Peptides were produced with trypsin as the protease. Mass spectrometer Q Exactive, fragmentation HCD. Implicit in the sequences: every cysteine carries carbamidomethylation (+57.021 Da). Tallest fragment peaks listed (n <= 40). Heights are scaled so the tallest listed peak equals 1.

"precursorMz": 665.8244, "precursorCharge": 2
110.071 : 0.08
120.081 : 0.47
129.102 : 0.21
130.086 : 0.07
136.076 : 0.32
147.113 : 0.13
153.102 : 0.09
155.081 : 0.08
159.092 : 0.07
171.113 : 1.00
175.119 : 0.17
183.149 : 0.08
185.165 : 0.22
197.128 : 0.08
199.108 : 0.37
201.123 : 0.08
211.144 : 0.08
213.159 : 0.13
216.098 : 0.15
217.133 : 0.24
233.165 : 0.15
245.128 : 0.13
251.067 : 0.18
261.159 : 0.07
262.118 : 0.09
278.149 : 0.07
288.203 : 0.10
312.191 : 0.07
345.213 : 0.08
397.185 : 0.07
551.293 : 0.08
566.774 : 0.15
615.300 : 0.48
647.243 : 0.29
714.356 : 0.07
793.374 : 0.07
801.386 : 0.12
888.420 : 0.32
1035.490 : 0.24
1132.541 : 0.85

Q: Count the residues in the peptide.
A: 11 residues in total.

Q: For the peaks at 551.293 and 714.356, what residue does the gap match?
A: The step is 163.063; tyrosine (Y) has residue mass 163.063 and matches it.

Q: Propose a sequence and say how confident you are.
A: TPPFSSYVYNR
P(correct): 99%

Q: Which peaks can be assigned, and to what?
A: {"y1": 175.119, "y4": 551.293, "y5": 714.356, "y6": 801.386, "y7": 888.420, "y8": 1035.490, "y9": 1132.541, "y9²⁺": 566.774, "y10²⁺": 615.300, "b2": 199.108, "b3-H2O": 278.149, "a2": 171.113, "PF-CO internal": 217.133, "PF internal": 245.128, "Imm-F": 120.081, "Imm-Y": 136.076}

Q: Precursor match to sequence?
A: From the calculated m/z, 665.8250, an error of -0.8 ppm follows.

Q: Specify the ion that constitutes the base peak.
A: That's a2 at m/z 171.113, in other words the first 2 residues (TP), charge 1+, minus CO.

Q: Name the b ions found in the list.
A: b2.

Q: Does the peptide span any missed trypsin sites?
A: There are none.